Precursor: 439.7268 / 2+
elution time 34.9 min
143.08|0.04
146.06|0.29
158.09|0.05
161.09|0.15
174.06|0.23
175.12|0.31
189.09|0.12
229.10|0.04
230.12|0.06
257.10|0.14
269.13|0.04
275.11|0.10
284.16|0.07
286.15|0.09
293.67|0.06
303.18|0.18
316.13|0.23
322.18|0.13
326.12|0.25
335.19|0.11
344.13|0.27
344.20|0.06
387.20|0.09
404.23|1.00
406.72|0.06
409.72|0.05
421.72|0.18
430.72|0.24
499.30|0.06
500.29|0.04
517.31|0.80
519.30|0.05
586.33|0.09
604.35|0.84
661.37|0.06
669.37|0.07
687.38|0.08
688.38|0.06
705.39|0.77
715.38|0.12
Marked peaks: y1 +R (175.12), y2 +Q (303.18), y3 +T (404.23), y4 +L (517.31), y5 +S (604.35), y6 +T (705.39), b1 +(+42.01)-M (174.06), b2 +T (275.11), y1-NH3 (158.09), y2-NH3 (286.15), y3-NH3 (387.20), y4-H2O (499.30), y4-NH3 (500.29), y5-H2O (586.33), y5-H2O 2+ (293.67), y6-H2O (687.38), y6-H2O 2+ (344.20), b2-H2O (257.10), b3-H2O (344.13), a1 (146.06), parent-H2O 2+ (430.72), TS-CO internal (161.09), TS internal (189.09), TQ internal (230.12)
Top hit: (+42.01)-MTSLTQR
Posterior probability: 99%
Close rivals: -
Formula: C35H63N11O13S; Monoisotopic mass: 877.4328 Da; Precursor error: +7.2 ppm; Share of listed intensity explained: 79%; Backbone bonds with an ion: 6 of 6; Observed mass: 877.439 Da

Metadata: Sample species: Homo sapiens. The digesting enzyme was trypsin. Fragmentation = HCD.